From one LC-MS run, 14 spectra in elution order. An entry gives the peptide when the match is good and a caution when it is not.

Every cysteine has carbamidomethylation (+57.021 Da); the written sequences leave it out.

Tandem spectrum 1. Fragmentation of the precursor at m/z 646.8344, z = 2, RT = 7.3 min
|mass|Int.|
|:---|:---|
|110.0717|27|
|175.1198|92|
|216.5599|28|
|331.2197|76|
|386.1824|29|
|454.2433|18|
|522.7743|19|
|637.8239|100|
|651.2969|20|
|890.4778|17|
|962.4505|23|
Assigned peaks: y1 +R (175.1198) | y2 +R (331.2197) | y8^2 (454.2433) | y9^2 +H (522.7743) | b3 +FTH (386.1824) | b6 +HGA (651.2969) | b9 +PVD (962.4505) | precursor-H2O^2 (637.8239) | imm(H) (110.0717)
Peptide call: FTHHGAPVDRR (confidence 90%)
Intensity explained: 90% | Bond coverage: 5 of 10 | Protein's organism: Frankia alni | Residues the ladder does not order: F1-T2, H4-A6, P7-D9

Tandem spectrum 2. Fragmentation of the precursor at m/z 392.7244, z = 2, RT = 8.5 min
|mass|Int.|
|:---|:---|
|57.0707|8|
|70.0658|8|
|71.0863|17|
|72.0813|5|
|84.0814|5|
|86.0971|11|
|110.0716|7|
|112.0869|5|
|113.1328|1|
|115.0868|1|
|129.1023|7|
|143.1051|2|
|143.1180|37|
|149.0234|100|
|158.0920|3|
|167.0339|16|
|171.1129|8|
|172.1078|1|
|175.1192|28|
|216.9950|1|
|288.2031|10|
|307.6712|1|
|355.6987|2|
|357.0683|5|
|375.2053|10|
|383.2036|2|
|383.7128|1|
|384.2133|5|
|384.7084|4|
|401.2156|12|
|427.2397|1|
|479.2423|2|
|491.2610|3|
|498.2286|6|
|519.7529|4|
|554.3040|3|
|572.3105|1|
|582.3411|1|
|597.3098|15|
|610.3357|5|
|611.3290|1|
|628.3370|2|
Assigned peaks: no ion series assigned
Peptide call: unknown

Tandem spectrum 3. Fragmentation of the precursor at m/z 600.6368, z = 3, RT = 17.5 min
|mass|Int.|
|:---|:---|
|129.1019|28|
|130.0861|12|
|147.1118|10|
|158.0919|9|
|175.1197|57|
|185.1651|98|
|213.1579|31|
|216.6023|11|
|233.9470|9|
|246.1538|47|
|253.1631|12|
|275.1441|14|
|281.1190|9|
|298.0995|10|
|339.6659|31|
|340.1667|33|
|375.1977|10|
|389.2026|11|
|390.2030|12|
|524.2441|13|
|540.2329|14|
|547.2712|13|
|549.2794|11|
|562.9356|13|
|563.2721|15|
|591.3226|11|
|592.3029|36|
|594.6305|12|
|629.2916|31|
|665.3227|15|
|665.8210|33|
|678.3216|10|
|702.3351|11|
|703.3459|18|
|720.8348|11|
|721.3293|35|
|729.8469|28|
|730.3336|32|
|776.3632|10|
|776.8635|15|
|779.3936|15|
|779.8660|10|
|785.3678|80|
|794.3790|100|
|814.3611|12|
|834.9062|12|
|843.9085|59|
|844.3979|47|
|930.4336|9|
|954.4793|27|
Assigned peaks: no ion series assigned
Peptide call: none found

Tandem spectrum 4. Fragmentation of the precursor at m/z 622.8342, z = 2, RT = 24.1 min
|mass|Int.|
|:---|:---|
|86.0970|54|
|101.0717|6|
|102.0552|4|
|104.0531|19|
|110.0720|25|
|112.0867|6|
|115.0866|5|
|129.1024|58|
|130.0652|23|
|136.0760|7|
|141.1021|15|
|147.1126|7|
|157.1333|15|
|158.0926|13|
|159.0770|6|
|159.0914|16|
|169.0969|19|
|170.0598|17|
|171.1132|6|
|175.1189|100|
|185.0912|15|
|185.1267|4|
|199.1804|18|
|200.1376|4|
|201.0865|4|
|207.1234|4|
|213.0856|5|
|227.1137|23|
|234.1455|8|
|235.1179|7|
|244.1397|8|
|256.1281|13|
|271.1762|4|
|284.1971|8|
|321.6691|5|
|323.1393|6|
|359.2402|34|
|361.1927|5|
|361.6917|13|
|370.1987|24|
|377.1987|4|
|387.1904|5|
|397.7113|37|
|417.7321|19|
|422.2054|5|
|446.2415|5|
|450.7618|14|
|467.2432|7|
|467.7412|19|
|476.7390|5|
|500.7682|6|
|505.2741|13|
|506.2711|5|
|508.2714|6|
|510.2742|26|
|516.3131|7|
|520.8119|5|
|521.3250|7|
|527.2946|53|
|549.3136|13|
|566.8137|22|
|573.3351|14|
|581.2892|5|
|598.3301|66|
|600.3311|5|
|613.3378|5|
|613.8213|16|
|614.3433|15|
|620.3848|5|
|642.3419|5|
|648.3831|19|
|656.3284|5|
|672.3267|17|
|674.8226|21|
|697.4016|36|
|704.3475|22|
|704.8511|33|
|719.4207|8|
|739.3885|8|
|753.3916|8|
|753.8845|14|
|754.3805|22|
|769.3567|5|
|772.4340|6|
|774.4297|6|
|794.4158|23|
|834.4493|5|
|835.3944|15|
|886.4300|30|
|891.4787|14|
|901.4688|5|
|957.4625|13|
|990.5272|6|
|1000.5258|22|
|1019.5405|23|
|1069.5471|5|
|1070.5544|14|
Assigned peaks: y1 +R (175.1189) | y3 +AL (359.2402) | y5 +VD (573.3351) | b2 +IG (171.1132) | b6 (672.3267) | b8 +VD (886.4300) | b9 +A (957.4625) | b10 +L (1070.5544) | y1-NH3 (158.0926) | y2-NH3 (271.1762) | b7-H2O (753.3916) | b7-NH3 (754.3805) | b7-H2O^2 (377.1987) | precursor-H2O^2 (613.8213) | imm(L/I) (86.0970) | imm(E) (102.0552) | imm(R-NH3) (112.0867)
Peptide call: IGRETDVDALR (confidence 50%)

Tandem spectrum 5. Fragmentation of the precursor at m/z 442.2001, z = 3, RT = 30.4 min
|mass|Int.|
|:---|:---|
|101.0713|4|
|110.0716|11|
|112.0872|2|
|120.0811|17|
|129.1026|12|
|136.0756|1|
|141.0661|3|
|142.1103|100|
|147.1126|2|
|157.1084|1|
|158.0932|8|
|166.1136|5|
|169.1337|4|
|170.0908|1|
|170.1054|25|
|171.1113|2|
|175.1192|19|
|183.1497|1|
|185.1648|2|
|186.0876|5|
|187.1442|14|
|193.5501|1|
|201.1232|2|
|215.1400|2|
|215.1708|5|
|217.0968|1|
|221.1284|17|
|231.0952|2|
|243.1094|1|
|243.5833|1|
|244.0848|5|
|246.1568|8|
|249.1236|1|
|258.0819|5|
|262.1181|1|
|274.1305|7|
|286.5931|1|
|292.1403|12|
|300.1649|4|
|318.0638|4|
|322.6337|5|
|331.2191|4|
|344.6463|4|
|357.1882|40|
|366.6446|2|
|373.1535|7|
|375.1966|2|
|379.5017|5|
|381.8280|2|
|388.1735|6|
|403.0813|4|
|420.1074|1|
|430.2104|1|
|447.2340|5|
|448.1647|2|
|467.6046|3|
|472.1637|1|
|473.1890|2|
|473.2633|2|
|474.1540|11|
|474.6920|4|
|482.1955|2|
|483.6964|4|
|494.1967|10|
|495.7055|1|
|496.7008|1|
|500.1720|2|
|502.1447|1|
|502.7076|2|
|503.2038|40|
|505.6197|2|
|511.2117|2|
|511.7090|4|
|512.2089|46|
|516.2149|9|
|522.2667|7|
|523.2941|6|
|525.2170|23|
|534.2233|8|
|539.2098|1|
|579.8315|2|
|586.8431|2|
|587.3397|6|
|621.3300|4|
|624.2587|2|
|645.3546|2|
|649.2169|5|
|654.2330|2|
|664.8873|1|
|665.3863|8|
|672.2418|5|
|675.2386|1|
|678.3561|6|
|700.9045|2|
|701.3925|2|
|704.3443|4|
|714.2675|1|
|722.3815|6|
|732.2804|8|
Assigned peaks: no ion series assigned
Peptide call: unknown

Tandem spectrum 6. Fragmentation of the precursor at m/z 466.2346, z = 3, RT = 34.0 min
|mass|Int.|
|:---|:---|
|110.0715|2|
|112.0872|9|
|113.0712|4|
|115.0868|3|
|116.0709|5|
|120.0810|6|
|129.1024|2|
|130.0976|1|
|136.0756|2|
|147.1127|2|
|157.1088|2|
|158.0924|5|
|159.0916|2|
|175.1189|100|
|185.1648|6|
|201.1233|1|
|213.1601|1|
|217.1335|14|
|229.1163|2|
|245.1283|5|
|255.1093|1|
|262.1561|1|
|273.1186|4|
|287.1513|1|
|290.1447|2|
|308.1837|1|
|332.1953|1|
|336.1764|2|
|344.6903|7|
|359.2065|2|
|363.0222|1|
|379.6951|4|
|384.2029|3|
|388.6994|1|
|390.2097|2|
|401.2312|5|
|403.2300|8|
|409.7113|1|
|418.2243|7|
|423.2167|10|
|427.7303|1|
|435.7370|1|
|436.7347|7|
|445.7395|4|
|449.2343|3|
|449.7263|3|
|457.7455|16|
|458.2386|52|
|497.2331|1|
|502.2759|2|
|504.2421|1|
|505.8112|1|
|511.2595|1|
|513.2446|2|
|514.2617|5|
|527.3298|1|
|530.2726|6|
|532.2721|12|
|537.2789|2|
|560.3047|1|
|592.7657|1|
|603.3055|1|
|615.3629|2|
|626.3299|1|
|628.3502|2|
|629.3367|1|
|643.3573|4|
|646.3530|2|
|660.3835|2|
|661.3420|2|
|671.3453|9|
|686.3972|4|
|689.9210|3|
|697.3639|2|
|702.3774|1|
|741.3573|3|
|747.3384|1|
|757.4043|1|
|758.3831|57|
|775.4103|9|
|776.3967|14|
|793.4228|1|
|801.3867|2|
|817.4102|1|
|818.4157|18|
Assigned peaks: y1 +K (147.1127) | y3 +GQ (332.1953) | y5 +ID (560.3047) | y6 +H (697.3639) | y10^2 (592.7657) | b2 +LV (213.1601) | y1-H2O (129.1024) | a2 (185.1648) | imm(H) (110.0715) | imm(W) (159.0916)
Peptide call: LVDGEWHIDGQK (confidence 40%)

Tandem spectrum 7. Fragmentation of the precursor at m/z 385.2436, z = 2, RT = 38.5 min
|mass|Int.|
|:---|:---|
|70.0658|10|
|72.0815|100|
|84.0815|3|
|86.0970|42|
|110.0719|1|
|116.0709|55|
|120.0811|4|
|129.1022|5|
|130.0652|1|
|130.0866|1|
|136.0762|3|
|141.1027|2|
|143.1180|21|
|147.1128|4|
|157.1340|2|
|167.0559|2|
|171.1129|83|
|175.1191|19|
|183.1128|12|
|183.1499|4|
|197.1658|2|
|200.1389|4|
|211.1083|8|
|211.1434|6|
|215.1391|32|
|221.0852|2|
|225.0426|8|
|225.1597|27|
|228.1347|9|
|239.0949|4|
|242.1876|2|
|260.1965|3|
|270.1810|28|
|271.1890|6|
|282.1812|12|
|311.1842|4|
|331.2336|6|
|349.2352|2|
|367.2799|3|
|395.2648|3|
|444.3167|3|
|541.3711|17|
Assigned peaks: no ion series assigned
Peptide call: no confident match

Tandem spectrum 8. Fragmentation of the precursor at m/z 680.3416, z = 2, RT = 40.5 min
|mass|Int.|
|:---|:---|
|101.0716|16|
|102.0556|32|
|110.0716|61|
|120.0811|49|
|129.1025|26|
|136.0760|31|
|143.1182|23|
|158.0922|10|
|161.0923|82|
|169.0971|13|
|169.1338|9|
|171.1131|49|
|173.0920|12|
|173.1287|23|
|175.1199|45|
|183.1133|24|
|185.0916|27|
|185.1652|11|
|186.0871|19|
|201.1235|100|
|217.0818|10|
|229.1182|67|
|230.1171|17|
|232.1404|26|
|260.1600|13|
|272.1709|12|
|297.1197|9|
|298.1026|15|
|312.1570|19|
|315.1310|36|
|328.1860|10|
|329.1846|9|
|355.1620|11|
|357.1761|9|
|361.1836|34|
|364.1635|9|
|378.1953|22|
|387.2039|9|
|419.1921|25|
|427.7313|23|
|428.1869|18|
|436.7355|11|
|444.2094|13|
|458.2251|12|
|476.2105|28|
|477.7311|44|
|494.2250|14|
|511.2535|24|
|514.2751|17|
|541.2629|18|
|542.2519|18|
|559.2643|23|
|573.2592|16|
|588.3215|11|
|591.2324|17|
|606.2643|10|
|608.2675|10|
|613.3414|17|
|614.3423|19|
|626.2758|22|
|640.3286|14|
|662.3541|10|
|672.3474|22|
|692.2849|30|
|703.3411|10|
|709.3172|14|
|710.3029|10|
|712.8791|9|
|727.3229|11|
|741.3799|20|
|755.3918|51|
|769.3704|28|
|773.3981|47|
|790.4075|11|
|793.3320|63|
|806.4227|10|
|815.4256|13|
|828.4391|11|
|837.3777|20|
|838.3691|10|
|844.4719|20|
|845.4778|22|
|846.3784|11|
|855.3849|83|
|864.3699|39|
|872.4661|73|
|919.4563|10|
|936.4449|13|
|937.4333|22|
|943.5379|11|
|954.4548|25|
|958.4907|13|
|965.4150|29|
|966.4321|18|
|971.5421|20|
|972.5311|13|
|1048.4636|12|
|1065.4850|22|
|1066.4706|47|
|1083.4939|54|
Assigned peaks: no ion series assigned
Peptide call: not identified

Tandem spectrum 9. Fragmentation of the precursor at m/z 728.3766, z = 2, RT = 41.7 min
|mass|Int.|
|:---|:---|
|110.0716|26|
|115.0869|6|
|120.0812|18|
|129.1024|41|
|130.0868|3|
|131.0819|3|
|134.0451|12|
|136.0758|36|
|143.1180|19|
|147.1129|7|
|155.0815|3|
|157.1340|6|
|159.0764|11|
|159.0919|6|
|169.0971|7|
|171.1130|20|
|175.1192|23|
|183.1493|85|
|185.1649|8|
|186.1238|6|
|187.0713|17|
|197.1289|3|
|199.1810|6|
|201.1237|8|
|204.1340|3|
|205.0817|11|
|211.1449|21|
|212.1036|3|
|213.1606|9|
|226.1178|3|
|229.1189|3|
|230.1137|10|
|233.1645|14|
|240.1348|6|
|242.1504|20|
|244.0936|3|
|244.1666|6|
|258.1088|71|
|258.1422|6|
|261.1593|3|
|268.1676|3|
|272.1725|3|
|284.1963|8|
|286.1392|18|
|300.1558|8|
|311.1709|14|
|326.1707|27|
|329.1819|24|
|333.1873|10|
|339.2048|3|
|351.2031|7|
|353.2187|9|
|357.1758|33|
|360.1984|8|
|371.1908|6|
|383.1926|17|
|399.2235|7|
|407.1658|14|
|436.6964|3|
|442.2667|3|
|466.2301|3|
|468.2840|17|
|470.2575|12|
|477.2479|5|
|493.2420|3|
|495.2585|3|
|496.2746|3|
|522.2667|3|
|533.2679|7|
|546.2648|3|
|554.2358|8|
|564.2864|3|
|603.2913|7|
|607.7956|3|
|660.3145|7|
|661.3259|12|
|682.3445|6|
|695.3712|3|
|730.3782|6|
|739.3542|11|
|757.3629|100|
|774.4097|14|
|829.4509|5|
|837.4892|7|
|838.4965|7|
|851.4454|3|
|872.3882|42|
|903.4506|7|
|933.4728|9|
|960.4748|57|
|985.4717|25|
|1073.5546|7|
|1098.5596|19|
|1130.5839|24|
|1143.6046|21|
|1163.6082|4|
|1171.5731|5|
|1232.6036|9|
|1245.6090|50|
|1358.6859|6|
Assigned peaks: no ion series assigned
Peptide call: unknown

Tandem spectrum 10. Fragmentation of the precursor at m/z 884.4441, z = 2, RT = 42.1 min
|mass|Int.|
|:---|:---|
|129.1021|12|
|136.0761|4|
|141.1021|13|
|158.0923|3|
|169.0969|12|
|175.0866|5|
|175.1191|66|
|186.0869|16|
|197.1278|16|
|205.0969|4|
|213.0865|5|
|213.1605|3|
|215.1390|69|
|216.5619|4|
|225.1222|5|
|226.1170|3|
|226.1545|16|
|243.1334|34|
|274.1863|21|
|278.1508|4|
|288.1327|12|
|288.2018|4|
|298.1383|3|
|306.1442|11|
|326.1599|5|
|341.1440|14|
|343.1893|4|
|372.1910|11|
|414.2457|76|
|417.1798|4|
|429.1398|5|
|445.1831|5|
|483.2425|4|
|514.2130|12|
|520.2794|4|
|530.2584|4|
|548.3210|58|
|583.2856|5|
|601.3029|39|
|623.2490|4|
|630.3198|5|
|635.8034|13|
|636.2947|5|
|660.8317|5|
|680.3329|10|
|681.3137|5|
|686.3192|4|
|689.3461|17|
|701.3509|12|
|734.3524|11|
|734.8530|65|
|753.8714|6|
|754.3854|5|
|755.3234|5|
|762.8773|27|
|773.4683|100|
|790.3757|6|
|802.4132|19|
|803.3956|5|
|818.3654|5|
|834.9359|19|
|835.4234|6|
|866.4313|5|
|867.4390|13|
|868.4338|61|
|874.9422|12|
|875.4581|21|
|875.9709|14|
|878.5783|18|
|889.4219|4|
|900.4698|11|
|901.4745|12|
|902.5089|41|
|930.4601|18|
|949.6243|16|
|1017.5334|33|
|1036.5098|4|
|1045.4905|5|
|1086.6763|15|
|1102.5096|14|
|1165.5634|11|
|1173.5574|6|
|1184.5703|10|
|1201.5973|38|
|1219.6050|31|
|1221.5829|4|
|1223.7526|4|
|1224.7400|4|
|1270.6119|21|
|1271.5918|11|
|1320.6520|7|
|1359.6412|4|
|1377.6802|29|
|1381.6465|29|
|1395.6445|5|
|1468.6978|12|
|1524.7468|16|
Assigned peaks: no ion series assigned
Peptide call: unassigned
Part of the spectrum fits: WRPELADPAETDPAGDGATATDPAAR, charge 3, m/z 884.42; its peaks: y1 (175.1191) | b2 (343.1893) | y4 (414.2457) | y6 (630.3198) | b7 (868.4338) | y10 (930.4601) | y11 (1045.4905) | y12 (1102.5096) | b10 (1165.5634) | y13 (1173.5574) | b12 (1381.6465)

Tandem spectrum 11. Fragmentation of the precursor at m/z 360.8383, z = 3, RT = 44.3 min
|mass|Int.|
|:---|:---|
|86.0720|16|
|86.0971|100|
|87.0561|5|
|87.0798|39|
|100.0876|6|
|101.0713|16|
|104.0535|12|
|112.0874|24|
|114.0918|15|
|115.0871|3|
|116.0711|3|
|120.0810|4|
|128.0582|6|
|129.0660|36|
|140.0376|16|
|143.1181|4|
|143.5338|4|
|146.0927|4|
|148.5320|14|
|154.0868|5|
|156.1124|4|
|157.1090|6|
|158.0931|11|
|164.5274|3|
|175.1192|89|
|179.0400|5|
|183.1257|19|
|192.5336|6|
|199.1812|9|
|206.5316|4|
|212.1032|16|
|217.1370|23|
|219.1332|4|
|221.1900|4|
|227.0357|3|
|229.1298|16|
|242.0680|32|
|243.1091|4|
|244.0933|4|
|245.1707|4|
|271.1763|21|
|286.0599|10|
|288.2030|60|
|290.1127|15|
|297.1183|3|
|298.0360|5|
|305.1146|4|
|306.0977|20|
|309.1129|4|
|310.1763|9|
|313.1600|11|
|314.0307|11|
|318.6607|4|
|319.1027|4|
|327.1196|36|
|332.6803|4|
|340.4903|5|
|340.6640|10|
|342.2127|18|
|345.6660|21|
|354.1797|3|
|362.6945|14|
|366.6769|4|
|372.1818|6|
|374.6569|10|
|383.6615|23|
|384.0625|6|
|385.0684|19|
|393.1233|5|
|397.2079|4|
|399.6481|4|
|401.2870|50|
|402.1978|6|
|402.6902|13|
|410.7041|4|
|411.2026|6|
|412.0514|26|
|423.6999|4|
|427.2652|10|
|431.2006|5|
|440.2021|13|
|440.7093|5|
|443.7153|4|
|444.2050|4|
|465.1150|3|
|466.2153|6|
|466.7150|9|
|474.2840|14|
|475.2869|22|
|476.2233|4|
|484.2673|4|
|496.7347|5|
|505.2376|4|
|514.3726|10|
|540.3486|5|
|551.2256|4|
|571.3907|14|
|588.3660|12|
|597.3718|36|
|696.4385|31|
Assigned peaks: no ion series assigned
Peptide call: unknown

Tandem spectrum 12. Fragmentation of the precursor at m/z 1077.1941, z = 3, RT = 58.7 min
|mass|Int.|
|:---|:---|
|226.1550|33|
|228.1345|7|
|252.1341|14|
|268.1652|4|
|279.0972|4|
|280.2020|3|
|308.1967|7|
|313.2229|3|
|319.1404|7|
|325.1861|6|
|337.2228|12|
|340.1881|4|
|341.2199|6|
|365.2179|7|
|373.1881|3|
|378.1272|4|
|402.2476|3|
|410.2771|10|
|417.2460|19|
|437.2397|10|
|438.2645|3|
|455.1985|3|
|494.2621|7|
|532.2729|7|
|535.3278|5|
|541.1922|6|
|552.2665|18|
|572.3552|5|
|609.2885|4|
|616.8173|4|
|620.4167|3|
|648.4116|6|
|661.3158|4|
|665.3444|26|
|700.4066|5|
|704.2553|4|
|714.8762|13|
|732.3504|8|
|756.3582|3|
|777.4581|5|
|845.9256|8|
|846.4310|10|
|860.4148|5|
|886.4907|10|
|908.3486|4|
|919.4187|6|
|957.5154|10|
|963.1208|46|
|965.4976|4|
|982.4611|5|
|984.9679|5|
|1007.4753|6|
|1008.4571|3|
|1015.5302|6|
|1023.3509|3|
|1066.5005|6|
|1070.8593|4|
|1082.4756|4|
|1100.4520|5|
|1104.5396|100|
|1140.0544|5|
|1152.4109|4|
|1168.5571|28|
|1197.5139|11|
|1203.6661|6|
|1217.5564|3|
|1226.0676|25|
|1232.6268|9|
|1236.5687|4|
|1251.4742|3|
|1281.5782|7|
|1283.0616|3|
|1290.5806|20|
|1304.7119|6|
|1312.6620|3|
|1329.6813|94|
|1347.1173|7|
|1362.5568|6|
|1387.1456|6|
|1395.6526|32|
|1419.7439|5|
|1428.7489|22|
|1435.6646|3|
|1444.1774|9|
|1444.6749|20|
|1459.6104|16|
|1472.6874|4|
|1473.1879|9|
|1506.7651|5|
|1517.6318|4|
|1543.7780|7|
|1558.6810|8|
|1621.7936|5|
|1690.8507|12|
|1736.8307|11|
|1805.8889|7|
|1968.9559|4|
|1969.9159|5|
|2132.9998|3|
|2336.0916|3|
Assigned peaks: no ion series assigned
Peptide call: unidentified
Part of the spectrum fits: LGIGPPIENGFYYDFDVPKPFQAEDLER, charge 3, m/z 1076.20; its peaks: b4 (341.2199) | y3 (417.2460) | y4 (532.2729) | b6 (535.3278) | b7 (648.4116) | y5 (661.3158) | y6 (732.3504) | y7 (860.4148) | y8 (1007.4753) | y9 (1104.5396) | y10 (1232.6268) | y11 (1329.6813) | y12 (1428.7489) | y13 (1543.7780) | y14 (1690.8507) | y19 (2336.0916)

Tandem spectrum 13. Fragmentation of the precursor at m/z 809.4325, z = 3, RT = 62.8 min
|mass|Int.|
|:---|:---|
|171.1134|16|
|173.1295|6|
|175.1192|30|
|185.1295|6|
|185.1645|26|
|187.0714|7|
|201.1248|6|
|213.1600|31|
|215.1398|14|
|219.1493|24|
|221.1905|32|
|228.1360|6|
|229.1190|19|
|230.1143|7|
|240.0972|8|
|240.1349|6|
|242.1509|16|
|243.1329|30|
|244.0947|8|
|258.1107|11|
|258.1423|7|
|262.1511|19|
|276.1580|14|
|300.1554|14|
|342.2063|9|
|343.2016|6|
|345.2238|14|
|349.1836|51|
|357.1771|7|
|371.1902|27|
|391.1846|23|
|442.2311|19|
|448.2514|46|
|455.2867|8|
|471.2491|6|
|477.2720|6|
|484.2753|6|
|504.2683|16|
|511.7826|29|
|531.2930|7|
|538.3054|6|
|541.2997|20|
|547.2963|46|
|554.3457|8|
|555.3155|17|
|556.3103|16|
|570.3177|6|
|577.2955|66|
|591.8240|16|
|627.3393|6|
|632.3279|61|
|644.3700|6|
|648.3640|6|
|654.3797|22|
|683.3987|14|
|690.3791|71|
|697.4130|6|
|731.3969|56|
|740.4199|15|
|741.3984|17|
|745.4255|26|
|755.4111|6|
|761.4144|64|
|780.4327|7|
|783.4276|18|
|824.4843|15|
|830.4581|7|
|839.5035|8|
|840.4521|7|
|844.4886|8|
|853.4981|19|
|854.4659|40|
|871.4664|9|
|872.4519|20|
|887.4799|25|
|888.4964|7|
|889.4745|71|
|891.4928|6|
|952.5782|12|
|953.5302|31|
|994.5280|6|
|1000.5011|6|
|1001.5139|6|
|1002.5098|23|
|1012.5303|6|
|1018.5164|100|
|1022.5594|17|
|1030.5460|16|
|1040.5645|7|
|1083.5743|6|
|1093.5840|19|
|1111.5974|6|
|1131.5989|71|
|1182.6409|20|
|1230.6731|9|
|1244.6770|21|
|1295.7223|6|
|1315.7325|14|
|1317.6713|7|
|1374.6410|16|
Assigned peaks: no ion series assigned
Peptide call: unassigned
Part of the spectrum fits: LGIEAAVEAVSAALLEQAIEVSSR, charge 3, m/z 809.44; its peaks: b2 (171.1134) | y1 (175.1192) | y2 (262.1511) | y3 (349.1836) | y4 (448.2514) | b5 (484.2753) | b6 (555.3155) | y5 (577.2955) | b7 (654.3797) | y6 (690.3791) | y7 (761.4144) | b8 (783.4276) | b9 (854.4659) | y8 (889.4745) | b10 (953.5302) | y9 (1018.5164) | b11 (1040.5645) | b12 (1111.5974) | y10 (1131.5989) | b13 (1182.6409) | y11 (1244.6770) | b14 (1295.7223)

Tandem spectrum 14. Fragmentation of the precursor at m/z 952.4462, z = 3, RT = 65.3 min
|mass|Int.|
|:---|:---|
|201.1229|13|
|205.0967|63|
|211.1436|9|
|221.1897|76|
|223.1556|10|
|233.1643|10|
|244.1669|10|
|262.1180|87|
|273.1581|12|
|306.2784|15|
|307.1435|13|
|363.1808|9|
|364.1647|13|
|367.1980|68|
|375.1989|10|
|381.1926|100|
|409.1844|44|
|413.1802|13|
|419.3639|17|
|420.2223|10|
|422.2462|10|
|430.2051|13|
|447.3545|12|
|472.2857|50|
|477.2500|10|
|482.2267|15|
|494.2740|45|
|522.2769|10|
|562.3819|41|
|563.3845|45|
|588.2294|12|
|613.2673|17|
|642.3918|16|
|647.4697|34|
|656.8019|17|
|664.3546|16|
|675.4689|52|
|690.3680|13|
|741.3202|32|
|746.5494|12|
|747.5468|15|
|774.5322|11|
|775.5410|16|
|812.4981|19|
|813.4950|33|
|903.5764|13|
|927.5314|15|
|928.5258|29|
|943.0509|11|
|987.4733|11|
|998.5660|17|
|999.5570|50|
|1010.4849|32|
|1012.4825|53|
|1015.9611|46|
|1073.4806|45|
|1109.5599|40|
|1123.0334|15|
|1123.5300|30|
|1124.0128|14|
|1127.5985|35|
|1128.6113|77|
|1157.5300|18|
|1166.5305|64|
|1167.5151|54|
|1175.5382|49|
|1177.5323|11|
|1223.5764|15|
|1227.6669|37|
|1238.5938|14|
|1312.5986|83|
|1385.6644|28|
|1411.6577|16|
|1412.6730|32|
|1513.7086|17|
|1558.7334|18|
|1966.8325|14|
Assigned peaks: no ion series assigned
Peptide call: no peptide assigned
Part of the spectrum fits: GFGFISVDGGGSDVFVHYSAIQMDGYK, charge 3, m/z 951.78; its peaks: b2 (205.0967) | b3 (262.1180) | y3 (367.1980) | b4 (409.1844) | y4 (482.2267) | y5 (613.2673) | y6 (741.3202) | y9 (1012.4825) | y10 (1175.5382) | y11 (1312.5986) | y13 (1558.7334)

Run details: Taxonomy: Frankia alni ACN14a. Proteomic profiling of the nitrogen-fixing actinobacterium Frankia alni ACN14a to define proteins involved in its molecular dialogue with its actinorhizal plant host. Conditions of this sample: strain: ACN14a. Protease: trypsin. These spectra were measured on Q Exactive.